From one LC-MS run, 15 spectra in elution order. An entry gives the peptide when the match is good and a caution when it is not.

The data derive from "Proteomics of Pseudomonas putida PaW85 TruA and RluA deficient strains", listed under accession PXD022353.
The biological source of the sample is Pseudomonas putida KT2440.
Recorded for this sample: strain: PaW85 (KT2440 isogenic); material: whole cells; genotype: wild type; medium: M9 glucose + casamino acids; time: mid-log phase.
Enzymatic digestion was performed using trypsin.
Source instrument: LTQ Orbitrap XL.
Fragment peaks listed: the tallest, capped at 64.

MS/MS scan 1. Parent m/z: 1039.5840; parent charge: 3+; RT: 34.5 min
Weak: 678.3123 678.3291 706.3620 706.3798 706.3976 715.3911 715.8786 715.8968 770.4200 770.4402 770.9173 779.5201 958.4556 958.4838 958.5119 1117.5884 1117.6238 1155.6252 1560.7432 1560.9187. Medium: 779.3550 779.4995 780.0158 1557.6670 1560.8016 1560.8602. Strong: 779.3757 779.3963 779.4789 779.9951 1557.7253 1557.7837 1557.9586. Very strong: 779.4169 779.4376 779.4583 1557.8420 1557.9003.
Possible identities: unidentified

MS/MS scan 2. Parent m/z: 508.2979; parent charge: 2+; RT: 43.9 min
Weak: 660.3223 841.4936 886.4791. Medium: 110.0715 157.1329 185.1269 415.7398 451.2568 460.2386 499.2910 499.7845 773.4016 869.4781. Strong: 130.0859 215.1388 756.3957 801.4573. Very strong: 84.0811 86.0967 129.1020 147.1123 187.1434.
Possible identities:
  KLIAEPTDK selected as M+1, near certain
Ions assigned:
147.1123 → y1 +K
460.2386 → y4 +PTD
660.3223 → y6 +AE
773.4016 → y7 +I
886.4791 → y8 +L
129.1020 → y1-H2O
130.0859 → y1-NH3
84.0811 → imm(K-NH3)
86.0967 → imm(L/I)

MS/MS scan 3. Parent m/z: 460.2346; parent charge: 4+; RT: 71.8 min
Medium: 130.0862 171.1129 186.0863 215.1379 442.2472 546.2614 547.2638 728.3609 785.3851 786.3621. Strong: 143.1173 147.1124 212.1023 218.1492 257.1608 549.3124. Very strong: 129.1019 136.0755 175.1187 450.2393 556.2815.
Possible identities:
  VAPNIQKYHMEDVHR selected as M+1, likely
Ions assigned:
175.1187 → y1 +R
786.3621 → y6
728.3609 → y11++
785.3851 → y12++ +N
556.2815 → y13+++ +P
171.1129 → b2 +VA
143.1173 → a2
212.1023 → internal PN
257.1608 → internal QK
136.0755 → imm(Y)

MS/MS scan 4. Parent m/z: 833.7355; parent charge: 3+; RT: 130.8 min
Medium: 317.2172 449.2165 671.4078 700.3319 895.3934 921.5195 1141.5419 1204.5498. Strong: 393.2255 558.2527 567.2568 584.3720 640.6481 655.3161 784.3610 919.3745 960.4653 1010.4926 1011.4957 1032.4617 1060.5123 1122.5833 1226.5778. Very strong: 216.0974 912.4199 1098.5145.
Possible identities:
  SQVDNRPAAASSSGASVQEFDAFR selected as M+2, very likely
Ions assigned:
393.2255 → y3 +AFR
655.3161 → y5 +FD
784.3610 → y6 +E
912.4199 → y7 +Q
1011.4957 → y8 +V
1098.5145 → y9 +S
1226.5778 → y11 +GA
1141.5419 → y22++
216.0974 → b2 +SQ
700.3319 → b6
1010.4926 → b10
895.3934 → y7-NH3

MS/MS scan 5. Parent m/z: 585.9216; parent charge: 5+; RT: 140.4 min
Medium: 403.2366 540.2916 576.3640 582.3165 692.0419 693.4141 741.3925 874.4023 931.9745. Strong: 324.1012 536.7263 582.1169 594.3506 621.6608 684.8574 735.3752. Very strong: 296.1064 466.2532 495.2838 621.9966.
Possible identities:
  QAGPVKGNVPLPFHLTYDPAQVKPGHR selected as M+2, very likely
Ions assigned:
466.2532 → y4
594.3506 → y5 +K
693.4141 → y6 +V
495.2838 → y9++ +PAQ
684.8574 → y12++ +TYD
741.3925 → y13++ +L
540.2916 → y14+++ +H
931.9745 → y16++ +PF
621.6608 → y16+++
735.3752 → b8-NH3
582.1169 → precursor-NH3^5
582.3165 → precursor-NH3^5 isotope
621.9966 → y16+++ isotope

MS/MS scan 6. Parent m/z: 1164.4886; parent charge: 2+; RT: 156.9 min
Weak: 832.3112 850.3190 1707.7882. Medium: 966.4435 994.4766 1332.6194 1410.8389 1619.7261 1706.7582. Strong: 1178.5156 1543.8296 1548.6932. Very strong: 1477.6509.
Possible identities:
  DSSEMASAAPAMPDGEWQAYGR selected as M+1, very likely
Ions assigned:
966.4435 → y8
1178.5156 → y10 +PD
1477.6509 → y13 +PAM
1548.6932 → y14 +A
1619.7261 → y15 +A
1706.7582 → y16 +S
850.3190 → b9
832.3112 → b9-H2O

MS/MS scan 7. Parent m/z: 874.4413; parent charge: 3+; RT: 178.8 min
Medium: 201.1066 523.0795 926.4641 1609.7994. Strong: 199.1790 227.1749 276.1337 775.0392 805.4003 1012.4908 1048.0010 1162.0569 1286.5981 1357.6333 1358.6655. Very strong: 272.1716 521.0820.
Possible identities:
  LLAPMAGDLEPEQYKTAFDQVQR selected as M+1, very likely
Ions assigned:
1609.7994 → y13
805.4003 → y13++
926.4641 → y15++ +LE
1012.4908 → y17++ +GD
1048.0010 → y18++ +A
1162.0569 → y20++ +PM
775.0392 → y20+++
227.1749 → b2 +LL
199.1790 → a2

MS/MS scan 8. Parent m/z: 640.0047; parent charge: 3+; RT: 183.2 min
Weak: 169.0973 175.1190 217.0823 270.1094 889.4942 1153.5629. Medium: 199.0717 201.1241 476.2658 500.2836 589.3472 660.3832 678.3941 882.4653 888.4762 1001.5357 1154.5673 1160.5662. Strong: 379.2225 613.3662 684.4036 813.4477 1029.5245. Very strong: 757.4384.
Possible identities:
  RETIIAESEMPALMGLR selected as M+1, near certain
Ions assigned:
175.1190 → y1 +R
476.2658 → y4 +MGL
589.3472 → y5 +L
660.3832 → y6 +A
757.4384 → y7 +P
379.2225 → y7++
888.4762 → y8 +M
500.2836 → b4
613.3662 → b5 +I
684.4036 → b6 +A
813.4477 → b7 +E
1029.5245 → b9 +SE
1160.5662 → b10 +M
882.4653 → b8-H2O
169.0973 → internal PA
199.0717 → internal ES-H2O
217.0823 → internal ES

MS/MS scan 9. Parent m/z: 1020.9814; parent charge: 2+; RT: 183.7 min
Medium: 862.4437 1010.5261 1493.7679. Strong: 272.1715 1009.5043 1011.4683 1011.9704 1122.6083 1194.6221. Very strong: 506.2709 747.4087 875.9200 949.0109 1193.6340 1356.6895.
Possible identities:
  MGTPC[+57.0215]HYALFDLQPSFR selected as M+1, near certain
Ions assigned:
506.2709 → y4
747.4087 → y6 +LQ
862.4437 → y7 +D
1009.5043 → y8 +F
1122.6083 → y9 +L
1193.6340 → y10 +A
1356.6895 → y11 +Y
1493.7679 → y12 +H
875.9200 → y14++ +PC[+57.0215]
1011.4683 → precursor-H2O++
1011.9704 → precursor-NH3++

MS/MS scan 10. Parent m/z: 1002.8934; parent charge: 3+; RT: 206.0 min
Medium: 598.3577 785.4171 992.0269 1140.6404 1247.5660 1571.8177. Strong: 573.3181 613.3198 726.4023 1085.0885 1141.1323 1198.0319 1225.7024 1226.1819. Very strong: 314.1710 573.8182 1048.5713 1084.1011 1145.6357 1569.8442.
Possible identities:
  IAELEGLIALGDKIPVNNPPNPIHTEIK selected as M+1, very likely
Ions assigned:
1048.5713 → y9
1145.6357 → y10 +P
573.3181 → y10++
1569.8442 → y14
785.4171 → y14++
992.0269 → y18++
1084.1011 → y20++ +AL
1140.6404 → y21++ +I
1225.7024 → y23++ +GL
314.1710 → b3 +IAE
613.3198 → b6 +LEG
726.4023 → b7 +L
1085.0885 → b21++
573.8182 → y10++ isotope
1141.1323 → y21++ isotope

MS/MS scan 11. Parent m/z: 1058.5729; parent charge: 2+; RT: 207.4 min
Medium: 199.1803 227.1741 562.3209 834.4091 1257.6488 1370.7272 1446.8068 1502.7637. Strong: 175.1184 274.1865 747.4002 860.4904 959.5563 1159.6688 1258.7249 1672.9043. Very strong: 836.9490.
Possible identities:
  LLTDPEGMVSIVLGQHHIR selected as M+1, near certain
Ions assigned:
175.1184 → y1 +R
562.3209 → y4 +HHI
747.4002 → y6 +GQ
860.4904 → y7 +L
959.5563 → y8 +V
1159.6688 → y10 +SI
1258.7249 → y11 +V
1446.8068 → y13 +GM
1672.9043 → y15 +PE
836.9490 → y15++
227.1741 → b2 +LL
199.1803 → a2

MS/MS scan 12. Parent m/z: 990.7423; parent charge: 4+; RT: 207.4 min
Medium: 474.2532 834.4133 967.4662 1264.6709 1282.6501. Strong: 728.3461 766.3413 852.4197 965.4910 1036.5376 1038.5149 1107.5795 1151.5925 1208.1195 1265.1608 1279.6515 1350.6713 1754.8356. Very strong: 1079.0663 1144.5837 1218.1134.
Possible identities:
  HLAVASDGTIAAC[+57.0215]QQFMGDADETAELLAIKRPGEPFK selected as M+2, toss-up
Ions assigned:
1079.0663 → y20++
1144.5837 → y21++ +M
1218.1134 → y22++ +F
852.4197 → b9
965.4910 → b10 +I
1036.5376 → b11 +A
1107.5795 → b12 +A
834.4133 → b9-H2O
474.2532 → b10-H2O++

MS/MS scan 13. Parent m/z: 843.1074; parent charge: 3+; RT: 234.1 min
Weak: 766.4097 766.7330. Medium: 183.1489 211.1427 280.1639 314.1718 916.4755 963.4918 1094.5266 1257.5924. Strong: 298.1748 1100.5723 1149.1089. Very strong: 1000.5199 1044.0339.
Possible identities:
  AASPLSPAFWQSIIRPTQDDVAR selected as M+1, toss-up
Ions assigned:
916.4755 → y15++
1000.5199 → y17++ +PA
1044.0339 → y18++ +S
1100.5723 → y19++ +L
1149.1089 → y20++ +P
766.4097 → y20+++
183.1489 → internal PL-CO
211.1427 → internal PL
280.1639 → internal SPL-H2O
298.1748 → internal SPL

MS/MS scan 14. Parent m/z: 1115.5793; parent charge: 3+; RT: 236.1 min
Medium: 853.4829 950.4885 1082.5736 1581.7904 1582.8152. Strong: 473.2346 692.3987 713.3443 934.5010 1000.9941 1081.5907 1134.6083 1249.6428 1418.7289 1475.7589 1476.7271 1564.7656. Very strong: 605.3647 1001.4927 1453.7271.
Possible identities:
  SQKEPVALDIGPLNADLQGFDSLNQSPFTLK selected as M+2, very likely
Ions assigned:
605.3647 → y5
692.3987 → y6 +S
934.5010 → y8 +NQ
1134.6083 → y10 +SL
1249.6428 → y11 +D
1453.7271 → y13 +GF
1581.7904 → y14 +Q
473.2346 → b4
853.4829 → b8
1081.5907 → b10 +DI
1564.7656 → y14-NH3
950.4885 → b9-H2O

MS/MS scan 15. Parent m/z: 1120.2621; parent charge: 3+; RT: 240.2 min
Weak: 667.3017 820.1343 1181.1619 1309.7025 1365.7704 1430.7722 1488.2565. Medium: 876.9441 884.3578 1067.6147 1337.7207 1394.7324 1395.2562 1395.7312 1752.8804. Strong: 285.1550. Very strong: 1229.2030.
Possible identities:
  GVQVDAN[+0.9840]GC[+57.0215]PPEPVAVVEEVVVQKEEVIVIR, long shot
  GVQVDANGC[+57.0215]PPEPVAVVEEVVVQKEEVIVIR selected as M+1, long shot
A deamidated peptide is hard to tell from a heavier isotope of the unmodified one.
Ions assigned under the best match:
1067.6147 → y19++
1229.2030 → y22++ +PPE
1337.7207 → y24++ +GC[+57.0215]
1395.2562 → y25++ +N[+0.9840]
1430.7722 → y26++ +A
1488.2565 → y27++ +D
285.1550 → b3 +GVQ
667.3017 → b7-H2O
884.3578 → b9-H2O